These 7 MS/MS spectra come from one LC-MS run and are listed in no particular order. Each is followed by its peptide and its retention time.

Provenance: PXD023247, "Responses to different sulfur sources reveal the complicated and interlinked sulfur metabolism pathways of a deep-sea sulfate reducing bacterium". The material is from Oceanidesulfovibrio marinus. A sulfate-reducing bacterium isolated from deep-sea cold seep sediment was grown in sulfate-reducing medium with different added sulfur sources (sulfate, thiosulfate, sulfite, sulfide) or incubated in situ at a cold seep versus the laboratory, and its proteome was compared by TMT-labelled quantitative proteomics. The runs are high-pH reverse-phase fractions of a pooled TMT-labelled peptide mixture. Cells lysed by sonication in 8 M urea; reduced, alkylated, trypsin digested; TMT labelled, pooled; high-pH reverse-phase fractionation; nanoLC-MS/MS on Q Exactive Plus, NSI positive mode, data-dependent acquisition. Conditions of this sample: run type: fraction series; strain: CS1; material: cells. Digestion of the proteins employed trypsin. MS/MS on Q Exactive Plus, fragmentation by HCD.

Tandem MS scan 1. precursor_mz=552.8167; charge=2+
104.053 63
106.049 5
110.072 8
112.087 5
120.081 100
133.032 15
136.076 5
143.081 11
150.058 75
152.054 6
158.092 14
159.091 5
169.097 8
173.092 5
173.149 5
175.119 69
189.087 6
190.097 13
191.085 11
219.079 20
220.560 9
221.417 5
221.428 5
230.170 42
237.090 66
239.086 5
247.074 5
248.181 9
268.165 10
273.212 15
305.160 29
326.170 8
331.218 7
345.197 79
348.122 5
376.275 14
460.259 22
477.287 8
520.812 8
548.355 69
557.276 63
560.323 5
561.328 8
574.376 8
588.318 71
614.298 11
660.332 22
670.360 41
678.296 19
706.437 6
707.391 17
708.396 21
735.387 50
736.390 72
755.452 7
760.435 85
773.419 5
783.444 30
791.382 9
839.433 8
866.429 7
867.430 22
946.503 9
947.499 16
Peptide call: (tmt)-DPDLIFR
Certainty: probable, 95%
Fragment assignments:
104.053 63 none
106.049 5 none
110.072 8 none
112.087 5 Imm-R-NH3
120.081 100 Imm-F
133.032 15 none
136.076 5 none
143.081 11 none
150.058 75 none
152.054 6 none
158.092 14 y1-NH3
159.091 5 none
169.097 8 none
173.092 5 none
173.149 5 none
175.119 69 y1
189.087 6 none
190.097 13 none
191.085 11 none
219.079 20 none
220.560 9 none
221.417 5 none
221.428 5 none
230.170 42 tag ion
237.090 66 none
239.086 5 none
247.074 5 none
248.181 9 none
268.165 10 none
273.212 15 none
305.160 29 y2-NH3
326.170 8 int PDL
331.218 7 none
345.197 79 b1
348.122 5 none
376.275 14 none
460.259 22 none
477.287 8 none
520.812 8 none
548.355 69 y4
557.276 63 b3
560.323 5 none
561.328 8 none
574.376 8 none
588.318 71 none
614.298 11 none
660.332 22 none
670.360 41 b4
678.296 19 none
706.437 6 none
707.391 17 none
708.396 21 none
735.387 50 none
736.390 72 none
755.452 7 a5
760.435 85 y6
773.419 5 none
783.444 30 b5
791.382 9 none
839.433 8 none
866.429 7 none
867.430 22 none
946.503 9 none
947.499 16 none
Elution time: 37.8 minutes

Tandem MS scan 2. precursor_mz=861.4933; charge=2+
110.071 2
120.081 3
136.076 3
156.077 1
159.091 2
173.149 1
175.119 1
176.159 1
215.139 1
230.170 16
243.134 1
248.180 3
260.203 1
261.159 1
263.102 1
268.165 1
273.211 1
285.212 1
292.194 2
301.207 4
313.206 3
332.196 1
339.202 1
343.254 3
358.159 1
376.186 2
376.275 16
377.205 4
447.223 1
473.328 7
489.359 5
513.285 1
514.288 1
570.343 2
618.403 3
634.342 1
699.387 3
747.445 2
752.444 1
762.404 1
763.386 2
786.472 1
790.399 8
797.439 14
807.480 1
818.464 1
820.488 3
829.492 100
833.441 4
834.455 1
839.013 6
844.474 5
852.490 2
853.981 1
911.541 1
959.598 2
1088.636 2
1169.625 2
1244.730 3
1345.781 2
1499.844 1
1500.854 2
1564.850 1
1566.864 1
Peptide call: (tmt)-M(ox)TGVEVLEEIK(tmt)
Certainty: confident, 99%
Fragment assignments:
110.071 2 none
120.081 3 none
136.076 3 none
156.077 1 none
159.091 2 none
173.149 1 none
175.119 1 none
176.159 1 none
215.139 1 none
230.170 16 tag ion
243.134 1 none
248.180 3 none
260.203 1 none
261.159 1 none
263.102 1 none
268.165 1 none
273.211 1 none
285.212 1 none
292.194 2 none
301.207 4 none
313.206 3 none
332.196 1 none
339.202 1 none
343.254 3 none
358.159 1 none
376.186 2 none
376.275 16 y1
377.205 4 b1
447.223 1 none
473.328 7 none
489.359 5 y2
513.285 1 none
514.288 1 none
570.343 2 b4-CH4SO
618.403 3 y3
634.342 1 b4
699.387 3 b5-CH4SO
747.445 2 y4
752.444 1 none
762.404 1 none
763.386 2 b5
786.472 1 none
790.399 8 none
797.439 14 none
807.480 1 none
818.464 1 none
820.488 3 none
829.492 100 prec-CH4SO^2
833.441 4 none
834.455 1 none
839.013 6 none
844.474 5 none
852.490 2 prec-H2O^2
853.981 1 none
911.541 1 b7-CH4SO
959.598 2 y6
1088.636 2 y7
1169.625 2 b9-CH4SO
1244.730 3 y9
1345.781 2 y10
1499.844 1 none
1500.854 2 none
1564.850 1 none
1566.864 1 none
Elution time: 44.5 minutes

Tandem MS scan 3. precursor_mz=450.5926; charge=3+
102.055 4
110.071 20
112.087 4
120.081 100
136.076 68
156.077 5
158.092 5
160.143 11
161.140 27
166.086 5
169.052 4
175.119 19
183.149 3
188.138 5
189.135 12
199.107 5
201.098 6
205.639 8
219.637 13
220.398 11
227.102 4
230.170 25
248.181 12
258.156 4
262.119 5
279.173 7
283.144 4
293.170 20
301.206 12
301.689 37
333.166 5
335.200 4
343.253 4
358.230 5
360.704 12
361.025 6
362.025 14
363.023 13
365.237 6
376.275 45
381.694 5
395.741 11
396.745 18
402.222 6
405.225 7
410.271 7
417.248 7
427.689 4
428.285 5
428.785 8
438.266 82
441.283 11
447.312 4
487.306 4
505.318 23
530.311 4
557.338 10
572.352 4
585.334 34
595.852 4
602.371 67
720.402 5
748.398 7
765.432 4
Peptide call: (tmt)-AHFYPEK(tmt)
Certainty: confident, 99%
Fragment assignments:
102.055 4 Imm-E
110.071 20 Imm-H
112.087 4 none
120.081 100 Imm-F
136.076 68 Imm-Y
156.077 5 none
158.092 5 none
160.143 11 none
161.140 27 none
166.086 5 none
169.052 4 none
175.119 19 none
183.149 3 none
188.138 5 none
189.135 12 none
199.107 5 int PE-CO
201.098 6 none
205.639 8 none
219.637 13 b2^2
220.398 11 none
227.102 4 int PE
230.170 25 tag ion
248.181 12 none
258.156 4 none
262.119 5 none
279.173 7 none
283.144 4 none
293.170 20 b3^2
301.206 12 b1
301.689 37 y3^2
333.166 5 none
335.200 4 none
343.253 4 none
358.230 5 none
360.704 12 none
361.025 6 none
362.025 14 none
363.023 13 none
365.237 6 none
376.275 45 y1
381.694 5 none
395.741 11 none
396.745 18 none
402.222 6 none
405.225 7 none
410.271 7 a2
417.248 7 none
427.689 4 none
428.285 5 none
428.785 8 none
438.266 82 b2
441.283 11 none
447.312 4 none
487.306 4 y2-H2O
505.318 23 y2
530.311 4 none
557.338 10 a3
572.352 4 none
585.334 34 b3
595.852 4 none
602.371 67 y3
720.402 5 a4
748.398 7 b4
765.432 4 y4
Elution time: 22.2 minutes

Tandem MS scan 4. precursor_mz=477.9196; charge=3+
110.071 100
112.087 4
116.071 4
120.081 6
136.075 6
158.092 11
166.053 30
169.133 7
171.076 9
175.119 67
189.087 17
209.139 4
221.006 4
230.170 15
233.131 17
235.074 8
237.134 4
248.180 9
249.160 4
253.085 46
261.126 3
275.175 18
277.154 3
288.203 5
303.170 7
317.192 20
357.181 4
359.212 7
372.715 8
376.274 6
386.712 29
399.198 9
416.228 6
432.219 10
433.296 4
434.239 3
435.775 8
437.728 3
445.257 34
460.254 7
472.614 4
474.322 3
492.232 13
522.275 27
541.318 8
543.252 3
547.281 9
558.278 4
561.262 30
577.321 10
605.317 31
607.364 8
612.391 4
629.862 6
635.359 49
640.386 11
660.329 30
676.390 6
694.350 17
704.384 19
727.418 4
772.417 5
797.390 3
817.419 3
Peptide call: (tmt)-EYIHVEDAAR
Certainty: confident, 99%
Fragment assignments:
110.071 100 Imm-H
112.087 4 Imm-R-NH3
116.071 4 none
120.081 6 none
136.075 6 Imm-Y
158.092 11 y1-NH3
166.053 30 none
169.133 7 none
171.076 9 none
175.119 67 y1
189.087 17 none
209.139 4 int HV-CO
221.006 4 none
230.170 15 tag ion
233.131 17 none
235.074 8 none
237.134 4 int HV
248.180 9 none
249.160 4 int YI-CO
253.085 46 none
261.126 3 none
275.175 18 none
277.154 3 int YI
288.203 5 none
303.170 7 none
317.192 20 y3
357.181 4 none
359.212 7 b1
372.715 8 none
376.274 6 none
386.712 29 b4^2
399.198 9 y7^2
416.228 6 none
432.219 10 y4
433.296 4 none
434.239 3 none
435.775 8 none
437.728 3 none
445.257 34 none
460.254 7 none
472.614 4 none
474.322 3 none
492.232 13 none
522.275 27 b2
541.318 8 none
543.252 3 y5-H2O
547.281 9 none
558.278 4 b7^2
561.262 30 y5
577.321 10 none
605.317 31 none
607.364 8 a3
612.391 4 none
629.862 6 none
635.359 49 b3
640.386 11 none
660.329 30 y6
676.390 6 none
694.350 17 none
704.384 19 none
727.418 4 none
772.417 5 b4
797.390 3 y7
817.419 3 none
Elution time: 20.0 minutes

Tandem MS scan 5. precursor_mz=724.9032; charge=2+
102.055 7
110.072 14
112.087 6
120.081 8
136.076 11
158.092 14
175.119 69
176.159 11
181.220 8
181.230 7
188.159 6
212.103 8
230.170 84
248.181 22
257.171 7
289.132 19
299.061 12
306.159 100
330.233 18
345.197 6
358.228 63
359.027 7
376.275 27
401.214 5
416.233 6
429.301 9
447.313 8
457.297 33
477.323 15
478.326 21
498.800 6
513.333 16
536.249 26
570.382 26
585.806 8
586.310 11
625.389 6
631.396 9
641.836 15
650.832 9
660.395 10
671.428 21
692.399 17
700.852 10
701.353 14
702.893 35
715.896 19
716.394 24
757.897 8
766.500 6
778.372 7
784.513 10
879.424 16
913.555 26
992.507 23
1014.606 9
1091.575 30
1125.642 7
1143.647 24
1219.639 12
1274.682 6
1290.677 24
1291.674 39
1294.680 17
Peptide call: (tmt)-QVLTLETEMR
Certainty: confident, 99%
Fragment assignments:
102.055 7 Imm-E
110.072 14 none
112.087 6 Imm-R-NH3
120.081 8 none
136.076 11 none
158.092 14 y1-NH3
175.119 69 y1
176.159 11 none
181.220 8 none
181.230 7 none
188.159 6 none
212.103 8 none
230.170 84 tag ion
248.181 22 none
257.171 7 none
289.132 19 y2-NH3
299.061 12 none
306.159 100 y2
330.233 18 a1
345.197 6 none
358.228 63 b1
359.027 7 none
376.275 27 none
401.214 5 none
416.233 6 none
429.301 9 a2
447.313 8 none
457.297 33 b2
477.323 15 none
478.326 21 none
498.800 6 none
513.333 16 none
536.249 26 y4
570.382 26 b3
585.806 8 none
586.310 11 none
625.389 6 none
631.396 9 none
641.836 15 none
650.832 9 none
660.395 10 none
671.428 21 b4
692.399 17 none
700.852 10 none
701.353 14 none
702.893 35 none
715.896 19 prec-H2O^2
716.394 24 prec-NH3^2
757.897 8 none
766.500 6 b5-H2O
778.372 7 y6
784.513 10 b5
879.424 16 y7
913.555 26 b6
992.507 23 y8
1014.606 9 b7
1091.575 30 y9
1125.642 7 b8-H2O
1143.647 24 b8
1219.639 12 none
1274.682 6 b9
1290.677 24 none
1291.674 39 none
1294.680 17 none
Elution time: 36.3 minutes

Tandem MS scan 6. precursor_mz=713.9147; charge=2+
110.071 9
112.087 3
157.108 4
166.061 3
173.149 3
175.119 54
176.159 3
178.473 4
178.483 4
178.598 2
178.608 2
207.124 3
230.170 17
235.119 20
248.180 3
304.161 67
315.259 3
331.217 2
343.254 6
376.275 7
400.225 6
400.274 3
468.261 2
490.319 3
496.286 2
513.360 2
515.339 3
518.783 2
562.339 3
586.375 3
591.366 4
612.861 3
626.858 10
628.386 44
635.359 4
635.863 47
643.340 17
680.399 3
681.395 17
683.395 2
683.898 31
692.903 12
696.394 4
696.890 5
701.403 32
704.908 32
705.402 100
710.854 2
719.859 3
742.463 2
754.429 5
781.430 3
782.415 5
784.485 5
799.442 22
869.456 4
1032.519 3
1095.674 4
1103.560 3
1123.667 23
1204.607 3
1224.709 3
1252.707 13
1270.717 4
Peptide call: (tmt)-LGLDRPLEER
Certainty: confident, 99%
Fragment assignments:
110.071 9 none
112.087 3 Imm-R-NH3
157.108 4 y1-H2O
166.061 3 none
173.149 3 none
175.119 54 y1
176.159 3 none
178.473 4 none
178.483 4 none
178.598 2 none
178.608 2 none
207.124 3 none
230.170 17 tag ion
235.119 20 none
248.180 3 none
304.161 67 y2
315.259 3 a1
331.217 2 none
343.254 6 b1
376.275 7 none
400.225 6 y6^2
400.274 3 b2
468.261 2 none
490.319 3 none
496.286 2 int RPLE
513.360 2 b3
515.339 3 none
518.783 2 none
562.339 3 b8^2
586.375 3 none
591.366 4 none
612.861 3 none
626.858 10 b9^2
628.386 44 b4
635.359 4 none
635.863 47 none
643.340 17 y5
680.399 3 none
681.395 17 none
683.395 2 none
683.898 31 none
692.903 12 none
696.394 4 none
696.890 5 none
701.403 32 none
704.908 32 prec-H2O^2
705.402 100 prec-NH3^2
710.854 2 none
719.859 3 none
742.463 2 none
754.429 5 none
781.430 3 y6-H2O
782.415 5 y6-NH3
784.485 5 b5
799.442 22 y6
869.456 4 none
1032.519 3 none
1095.674 4 a8
1103.560 3 none
1123.667 23 b8
1204.607 3 none
1224.709 3 a9
1252.707 13 b9
1270.717 4 none
Elution time: 26.9 minutes

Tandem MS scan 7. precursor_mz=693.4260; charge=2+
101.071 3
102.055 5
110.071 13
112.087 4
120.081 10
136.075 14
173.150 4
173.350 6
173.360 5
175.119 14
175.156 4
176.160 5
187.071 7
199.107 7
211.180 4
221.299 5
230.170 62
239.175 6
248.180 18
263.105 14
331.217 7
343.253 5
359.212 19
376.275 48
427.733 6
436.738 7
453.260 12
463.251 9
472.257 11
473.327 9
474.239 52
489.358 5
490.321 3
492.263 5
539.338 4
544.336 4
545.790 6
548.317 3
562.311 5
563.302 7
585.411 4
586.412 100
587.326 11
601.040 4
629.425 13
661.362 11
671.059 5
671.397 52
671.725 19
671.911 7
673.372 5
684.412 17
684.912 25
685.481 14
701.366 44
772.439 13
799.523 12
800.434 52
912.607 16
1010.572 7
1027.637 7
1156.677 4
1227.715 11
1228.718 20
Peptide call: (tmt)-EDLNVPLK(tmt)
Certainty: confident, 99%
Fragment assignments:
101.071 3 none
102.055 5 Imm-E
110.071 13 none
112.087 4 none
120.081 10 none
136.075 14 none
173.150 4 none
173.350 6 none
173.360 5 none
175.119 14 none
175.156 4 none
176.160 5 none
187.071 7 none
199.107 7 none
211.180 4 none
221.299 5 none
230.170 62 tag ion
239.175 6 none
248.180 18 none
263.105 14 none
331.217 7 a1
343.253 5 none
359.212 19 b1
376.275 48 y1
427.733 6 none
436.738 7 none
453.260 12 none
463.251 9 none
472.257 11 none
473.327 9 none
474.239 52 b2
489.358 5 y2
490.321 3 none
492.263 5 none
539.338 4 none
544.336 4 none
545.790 6 none
548.317 3 none
562.311 5 none
563.302 7 none
585.411 4 none
586.412 100 y3
587.326 11 b3
601.040 4 none
629.425 13 none
661.362 11 none
671.059 5 none
671.397 52 none
671.725 19 none
671.911 7 none
673.372 5 a4
684.412 17 prec-H2O^2
684.912 25 prec-NH3^2
685.481 14 y4
701.366 44 b4
772.439 13 a5
799.523 12 y5
800.434 52 b5
912.607 16 y6
1010.572 7 b7
1027.637 7 y7
1156.677 4 none
1227.715 11 none
1228.718 20 none
Elution time: 36.3 minutes